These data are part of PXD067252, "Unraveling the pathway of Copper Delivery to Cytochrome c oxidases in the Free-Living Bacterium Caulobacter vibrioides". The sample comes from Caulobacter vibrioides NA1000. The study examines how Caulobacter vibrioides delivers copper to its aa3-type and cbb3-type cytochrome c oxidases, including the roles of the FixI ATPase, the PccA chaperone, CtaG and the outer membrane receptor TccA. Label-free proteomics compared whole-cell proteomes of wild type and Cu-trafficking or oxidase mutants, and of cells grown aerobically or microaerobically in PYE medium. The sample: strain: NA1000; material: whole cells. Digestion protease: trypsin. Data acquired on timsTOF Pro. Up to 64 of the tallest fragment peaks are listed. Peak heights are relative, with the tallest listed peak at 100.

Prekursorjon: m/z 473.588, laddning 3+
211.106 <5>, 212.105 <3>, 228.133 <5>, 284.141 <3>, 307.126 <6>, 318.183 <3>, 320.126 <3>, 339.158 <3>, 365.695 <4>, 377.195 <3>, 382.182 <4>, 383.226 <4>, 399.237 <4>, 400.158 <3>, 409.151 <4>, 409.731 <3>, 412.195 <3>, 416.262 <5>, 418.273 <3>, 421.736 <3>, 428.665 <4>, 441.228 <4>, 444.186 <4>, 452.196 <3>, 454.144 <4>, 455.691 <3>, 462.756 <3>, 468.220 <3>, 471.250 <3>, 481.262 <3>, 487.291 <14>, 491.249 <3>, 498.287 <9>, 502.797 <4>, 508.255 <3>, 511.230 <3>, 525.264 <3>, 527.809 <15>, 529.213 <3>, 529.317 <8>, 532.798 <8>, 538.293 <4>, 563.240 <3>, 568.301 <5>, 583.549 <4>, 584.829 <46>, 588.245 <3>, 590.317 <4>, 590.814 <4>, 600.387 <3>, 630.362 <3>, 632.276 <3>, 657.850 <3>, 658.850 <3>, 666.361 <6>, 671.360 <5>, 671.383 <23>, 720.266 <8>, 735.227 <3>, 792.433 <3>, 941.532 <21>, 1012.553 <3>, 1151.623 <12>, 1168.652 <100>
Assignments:
y4	416.262
y7	671.383
y9	941.532
y10 2+	527.809
y11	1168.652
y11 2+	584.829
y12 2+	666.361
y4-NH3	399.237
y9-NH3 2+	462.756
y11-NH3	1151.623
y12-NH3 2+	657.850
int NL	228.133
Matches:
- SYNLNRPSAAVAR | 99%
Modified residues: none
Theoretical neutral mass: 1417.7426 Da
Backbone bonds with an ion: 6 of 12
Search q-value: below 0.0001
Organism: Caulobacter vibrioides
Precursor neutral mass: 1417.742 Da